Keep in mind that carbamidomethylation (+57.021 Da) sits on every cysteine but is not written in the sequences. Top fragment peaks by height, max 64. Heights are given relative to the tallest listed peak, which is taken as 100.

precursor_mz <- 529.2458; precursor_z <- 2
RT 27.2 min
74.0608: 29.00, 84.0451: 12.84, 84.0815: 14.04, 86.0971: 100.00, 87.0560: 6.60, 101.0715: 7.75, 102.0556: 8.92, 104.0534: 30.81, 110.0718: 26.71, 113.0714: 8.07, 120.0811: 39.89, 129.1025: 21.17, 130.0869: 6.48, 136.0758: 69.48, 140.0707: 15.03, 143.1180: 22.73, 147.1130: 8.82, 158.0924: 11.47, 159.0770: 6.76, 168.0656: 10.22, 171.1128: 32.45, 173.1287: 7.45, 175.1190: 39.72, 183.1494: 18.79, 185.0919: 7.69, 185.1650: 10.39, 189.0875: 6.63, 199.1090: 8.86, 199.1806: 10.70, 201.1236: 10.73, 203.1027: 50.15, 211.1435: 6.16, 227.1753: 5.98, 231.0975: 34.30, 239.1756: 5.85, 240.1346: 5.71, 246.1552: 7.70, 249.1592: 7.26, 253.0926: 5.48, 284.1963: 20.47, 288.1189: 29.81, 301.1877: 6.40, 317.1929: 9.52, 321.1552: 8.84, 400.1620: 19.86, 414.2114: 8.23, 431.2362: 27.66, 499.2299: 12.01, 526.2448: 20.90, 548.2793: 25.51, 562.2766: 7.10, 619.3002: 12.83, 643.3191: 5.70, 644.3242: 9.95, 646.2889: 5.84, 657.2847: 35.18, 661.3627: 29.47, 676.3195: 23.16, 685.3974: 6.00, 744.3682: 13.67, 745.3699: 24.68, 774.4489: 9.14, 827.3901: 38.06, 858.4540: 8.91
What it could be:
#1 TEGIMGMYR (99%)
Mods: none | Molecular formula: C44H72N12O14S2 | Precursor mass error: +3.6 ppm | Share of listed intensity explained: 50% | Cleavages seen: 5 of 8
Marked peaks:
* 74.06 = a1
* 84.05 = immonium E-H2O
* 86.10 = immonium L/I
* 102.06 = immonium E
* 104.05 = immonium M
* 136.08 = immonium Y
* 143.12 = int. GI-CO
* 158.09 = y1-NH3
* 171.11 = int. GI
* 175.12 = y1
* 203.10 = a2
* 231.10 = b2
* 288.12 = b3
* 321.16 = y2-NH3
* 526.24 = y4
* 657.28 = y5
* 827.39 = y7

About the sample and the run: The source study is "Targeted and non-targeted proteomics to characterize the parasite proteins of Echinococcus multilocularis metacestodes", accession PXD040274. Derived from Echinococcus multilocularis. Sample details: material: metacestode vesicle tissue; method: nanoLC C18, Q Exactive, data-dependent label-free. Digestion: trypsin. MS2 fragmentation method: HCD.